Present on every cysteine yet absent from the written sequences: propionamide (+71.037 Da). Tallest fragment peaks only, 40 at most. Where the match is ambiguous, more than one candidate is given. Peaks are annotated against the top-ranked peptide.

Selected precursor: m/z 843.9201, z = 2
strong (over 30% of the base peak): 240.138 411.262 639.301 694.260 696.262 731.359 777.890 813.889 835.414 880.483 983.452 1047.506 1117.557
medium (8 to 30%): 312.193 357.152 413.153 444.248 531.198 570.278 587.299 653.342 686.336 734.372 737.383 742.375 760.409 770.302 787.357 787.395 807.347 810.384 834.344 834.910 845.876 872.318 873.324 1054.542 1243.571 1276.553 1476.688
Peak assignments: y3 (357.152), y4 (531.198), y5 (694.260), y6 (807.347), y12 (1476.688), b3 (312.193), b4 (411.262), b8 (880.483), b12++ (734.372), b13++ (777.890), precursor-H2O++ (834.910), precursor-NH3++ (835.414)
Peptide call: LPTVNNQLIYCHSN
Conf.: 99%
PTMs: only the fixed ones
Elemental formula: C73H115N21O23S
Explained intensity: 37%
Bonds covered: 9 of 13
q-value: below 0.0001
Protein's organism: Homo sapiens
Peptide ends: one end was not made by the enzyme
Residues whose order the peaks leave open: L1-P2, N5-L8

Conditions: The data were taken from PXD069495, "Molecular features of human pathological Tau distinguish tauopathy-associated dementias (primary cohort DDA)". The material is from Homo sapiens. The sample: material: cerebral cortex; clinical group: chronic traumatic encephalopathy; extract: sarkosyl-insoluble fraction. The proteins were cleaved with trypsin. Tandem mass spectra were obtained on timsTOF Pro.